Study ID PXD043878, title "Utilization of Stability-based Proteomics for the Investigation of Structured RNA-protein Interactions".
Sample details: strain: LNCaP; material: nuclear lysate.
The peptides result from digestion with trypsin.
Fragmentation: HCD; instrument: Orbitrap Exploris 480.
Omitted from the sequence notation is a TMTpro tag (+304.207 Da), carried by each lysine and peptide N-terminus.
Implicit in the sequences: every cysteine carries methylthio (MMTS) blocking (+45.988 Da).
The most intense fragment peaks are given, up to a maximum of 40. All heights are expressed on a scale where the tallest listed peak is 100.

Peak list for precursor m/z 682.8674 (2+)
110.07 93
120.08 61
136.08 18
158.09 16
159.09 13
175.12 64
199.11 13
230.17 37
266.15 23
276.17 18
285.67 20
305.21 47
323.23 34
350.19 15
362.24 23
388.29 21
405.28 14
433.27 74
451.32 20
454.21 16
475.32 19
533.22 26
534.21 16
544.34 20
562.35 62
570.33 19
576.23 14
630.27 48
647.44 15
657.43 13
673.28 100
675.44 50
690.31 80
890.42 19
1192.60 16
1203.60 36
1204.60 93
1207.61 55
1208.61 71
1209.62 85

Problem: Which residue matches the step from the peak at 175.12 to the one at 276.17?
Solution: Gap 101.05: threonine (T), residue mass 101.05.

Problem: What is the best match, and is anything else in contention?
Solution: GLSLPPACTR (prob. 0.99)

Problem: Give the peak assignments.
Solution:
mz,ion
158.09,y1-NH3
175.12,y1
266.15,int. PPA
276.17,y2
305.21,intact tag
362.24,b1
475.32,b2
544.34,b3-H2O
562.35,b3
576.23,y5-NH3
647.44,a4
657.43,b4-H2O
673.28,y6-NH3
675.44,b4
690.31,y6
890.42,y8

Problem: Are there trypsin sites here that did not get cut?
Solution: Zero missed sites.